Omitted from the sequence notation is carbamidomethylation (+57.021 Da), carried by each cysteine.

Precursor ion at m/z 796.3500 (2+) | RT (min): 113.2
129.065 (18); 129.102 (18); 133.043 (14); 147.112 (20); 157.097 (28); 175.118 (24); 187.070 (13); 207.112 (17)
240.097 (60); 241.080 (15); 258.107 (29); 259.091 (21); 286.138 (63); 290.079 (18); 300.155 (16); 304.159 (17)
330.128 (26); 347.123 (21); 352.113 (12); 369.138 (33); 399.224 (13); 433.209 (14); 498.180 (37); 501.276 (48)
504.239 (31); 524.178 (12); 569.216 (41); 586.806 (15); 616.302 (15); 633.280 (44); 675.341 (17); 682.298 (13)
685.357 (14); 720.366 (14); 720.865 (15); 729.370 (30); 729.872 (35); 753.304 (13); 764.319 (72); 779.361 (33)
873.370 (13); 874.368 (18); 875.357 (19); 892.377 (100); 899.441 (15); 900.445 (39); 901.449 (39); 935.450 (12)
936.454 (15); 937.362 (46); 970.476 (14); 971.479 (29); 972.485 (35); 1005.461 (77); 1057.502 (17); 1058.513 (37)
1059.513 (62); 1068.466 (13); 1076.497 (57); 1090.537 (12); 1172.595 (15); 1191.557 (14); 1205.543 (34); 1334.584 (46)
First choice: EQEEALQMEAEER (prob. 99%)
Calculated mass: 1590.6832 Da | Matched intensity: 46% | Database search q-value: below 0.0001 | Neutral mass: 1590.685 Da | Residues whose order the peaks leave open: E1-Q2, A10-E11
Interpreted peaks: [(175.118, "y1"), (240.097, "b2-H2O"), (241.080, "b2-NH3"), (258.107, "b2"), (259.091, "int(EE)"), (304.159, "y2"), (330.128, "int(EEA)"), (369.138, "b3-H2O"), (498.180, "b4-H2O"), (504.239, "y4"), (569.216, "b5-H2O"), (633.280, "y5"), (682.298, "b6-H2O"), (764.319, "y6"), (874.368, "y7-H2O"), (875.357, "y7-NH3"), (892.377, "y7"), (1005.461, "y8"), (1076.497, "y9"), (1205.543, "y10"), (1334.584, "y11")]

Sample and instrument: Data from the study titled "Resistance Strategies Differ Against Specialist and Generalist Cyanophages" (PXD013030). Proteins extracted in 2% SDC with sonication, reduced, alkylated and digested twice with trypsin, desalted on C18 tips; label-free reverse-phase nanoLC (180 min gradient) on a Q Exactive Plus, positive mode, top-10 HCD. Experimental condition: organism: Synechococcus; treatment: cyanophage infection. Proteolytic enzyme: trypsin. The data were collected using HCD fragmentation.